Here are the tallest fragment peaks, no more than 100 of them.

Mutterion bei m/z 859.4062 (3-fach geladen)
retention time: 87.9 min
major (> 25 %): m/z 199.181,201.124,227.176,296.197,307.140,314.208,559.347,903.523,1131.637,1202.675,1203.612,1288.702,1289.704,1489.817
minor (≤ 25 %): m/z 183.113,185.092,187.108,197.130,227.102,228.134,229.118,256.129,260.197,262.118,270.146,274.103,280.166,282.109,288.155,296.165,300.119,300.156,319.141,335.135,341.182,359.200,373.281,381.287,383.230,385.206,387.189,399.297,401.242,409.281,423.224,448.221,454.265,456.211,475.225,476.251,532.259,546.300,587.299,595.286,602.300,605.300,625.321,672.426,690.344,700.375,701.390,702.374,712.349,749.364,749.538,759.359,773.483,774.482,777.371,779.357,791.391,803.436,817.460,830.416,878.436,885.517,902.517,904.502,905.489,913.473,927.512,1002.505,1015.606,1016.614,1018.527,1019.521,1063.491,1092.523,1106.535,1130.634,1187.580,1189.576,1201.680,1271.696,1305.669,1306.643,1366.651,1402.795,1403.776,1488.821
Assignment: SVSLTC(cam)MINGFYPSDISVEWE(me)K (0.35)
Neutral mass: 2575.197 Da
Peak assignments: 1203.612 = y10 | 1019.521 = y8 | 602.300 = y10^2+ | 791.391 = y6 | 1106.535 = y9 | 387.189 = y6-18^2+ | 256.129 = b3-18 | 1366.651 = y11 | 605.300 = y4 | 779.357 = b7 | 187.108 = b2 | 777.371 = y13-17^2+ | 1063.491 = b10 | 476.251 = y3

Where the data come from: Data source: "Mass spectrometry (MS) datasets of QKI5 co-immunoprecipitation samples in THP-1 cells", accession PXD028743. Source organism: Homo sapiens. The digest was prepared with trypsin. Measured on Q Exactive (HCD).